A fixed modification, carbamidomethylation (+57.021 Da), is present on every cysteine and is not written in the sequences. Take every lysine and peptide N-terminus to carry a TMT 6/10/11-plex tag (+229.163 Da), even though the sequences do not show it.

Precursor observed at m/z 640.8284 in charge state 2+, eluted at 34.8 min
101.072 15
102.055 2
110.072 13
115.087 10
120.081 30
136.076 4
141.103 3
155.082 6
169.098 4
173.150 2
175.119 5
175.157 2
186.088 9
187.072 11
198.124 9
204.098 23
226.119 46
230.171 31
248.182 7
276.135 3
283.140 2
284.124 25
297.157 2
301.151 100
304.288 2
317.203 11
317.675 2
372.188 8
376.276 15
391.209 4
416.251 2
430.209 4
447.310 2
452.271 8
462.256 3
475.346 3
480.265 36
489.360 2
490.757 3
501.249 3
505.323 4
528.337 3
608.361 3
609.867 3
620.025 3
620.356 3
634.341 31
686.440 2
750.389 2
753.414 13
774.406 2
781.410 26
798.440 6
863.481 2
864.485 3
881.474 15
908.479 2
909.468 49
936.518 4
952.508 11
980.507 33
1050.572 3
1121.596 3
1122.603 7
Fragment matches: {"y2": 204.098, "y3": 301.151, "y4": 372.188, "b1": 317.203, "b2": 480.265, "b4": 634.341, "b5": 781.410, "b6": 909.468, "b7": 980.507, "y2-H2O": 186.088, "y2-NH3": 187.072, "y3-H2O": 283.140, "y3-NH3": 284.124, "b2-H2O": 462.256, "a2": 452.271, "a5": 753.414, "a6": 881.474, "a7": 952.508, "internal AP-CO": 141.103, "internal PG": 155.082, "internal AP": 169.098, "internal PQ-CO": 198.124, "internal PQ": 226.119, "internal FQ": 276.135, "internal QAP": 297.157, "internal PGFQ": 430.209, "internal PGFQA": 501.249, "Q immonium": 101.072, "F immonium": 120.081, "Y immonium": 136.076, "intact tag": 230.171}
ID: SYPGFQAPQG (99%)
PTMs: only the fixed ones
Chemical formula: C56[13C]4H86N13[15N]O17
Theoretical neutral mass: 1279.6400 Da
Share of listed intensity explained: 81%
Bonds covered: 7 of 9
Protein match: Secretogranin-1 (Chgb, O35314)
Position in protein: 345-354
Neutral mass: 1279.642 Da
Order not shown by the fragments: P3-G4, Q9-G10

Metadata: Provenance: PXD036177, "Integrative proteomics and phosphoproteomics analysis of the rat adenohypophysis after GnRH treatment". The material is from Rattus norvegicus. The sample: material: adenohypophysis; multiplexed conditions: negative control and GnRH (gonadorelin) treated. Proteolytic enzyme: trypsin. The fragmentation method was HCD, and the measurements were made on Q Exactive HF.